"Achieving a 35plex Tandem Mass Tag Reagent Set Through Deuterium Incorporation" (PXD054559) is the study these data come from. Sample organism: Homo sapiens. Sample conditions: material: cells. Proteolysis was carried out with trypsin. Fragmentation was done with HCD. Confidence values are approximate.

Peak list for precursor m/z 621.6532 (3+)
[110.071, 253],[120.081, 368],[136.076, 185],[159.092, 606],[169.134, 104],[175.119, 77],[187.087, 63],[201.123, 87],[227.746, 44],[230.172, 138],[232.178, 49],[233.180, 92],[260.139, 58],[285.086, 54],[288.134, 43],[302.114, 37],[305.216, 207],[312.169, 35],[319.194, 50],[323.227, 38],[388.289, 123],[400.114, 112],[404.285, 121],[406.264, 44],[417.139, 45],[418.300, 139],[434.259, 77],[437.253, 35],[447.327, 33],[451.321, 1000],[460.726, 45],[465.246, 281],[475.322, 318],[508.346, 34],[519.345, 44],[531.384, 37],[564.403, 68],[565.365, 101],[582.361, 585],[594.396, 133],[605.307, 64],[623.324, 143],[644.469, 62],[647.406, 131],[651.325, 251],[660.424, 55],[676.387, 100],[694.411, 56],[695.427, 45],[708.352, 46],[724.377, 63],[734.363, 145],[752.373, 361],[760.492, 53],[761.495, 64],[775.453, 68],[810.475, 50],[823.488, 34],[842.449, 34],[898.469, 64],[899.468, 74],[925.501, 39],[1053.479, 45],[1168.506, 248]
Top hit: [TMTpro]-C[Carbamidomethyl]WTWDDIMK[TMTpro]
Reliability: secure, 99%
PTMs: a TMTpro tag on the N-terminus, carbamidomethylation on C1 and a TMTpro tag on K9
Formula: C72[13C]14H129N15[15N]4O22S2
Calculated mass: 1861.9352 Da
Error: +1.4 ppm
Matched intensity: 51%
Backbone bonds with an ion: 8 of 8
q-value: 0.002
Taxon: Homo sapiens
Measured neutral mass: 1861.938 Da
Matched peaks: y1 at 451.321, y2 at 582.361, y4 at 810.475, y5 at 925.501, b1 at 465.246, b2 at 651.325, b3 at 752.373, b5 at 1053.479, b6 at 1168.506, b3-18 at 734.363, a1 at 437.253, a2 at 623.324, a3 at 724.377, WT-28 internal at 260.139, WT internal at 288.134, WD internal at 302.114, WDD internal at 417.139, W immonium at 159.092, intact tag at 305.216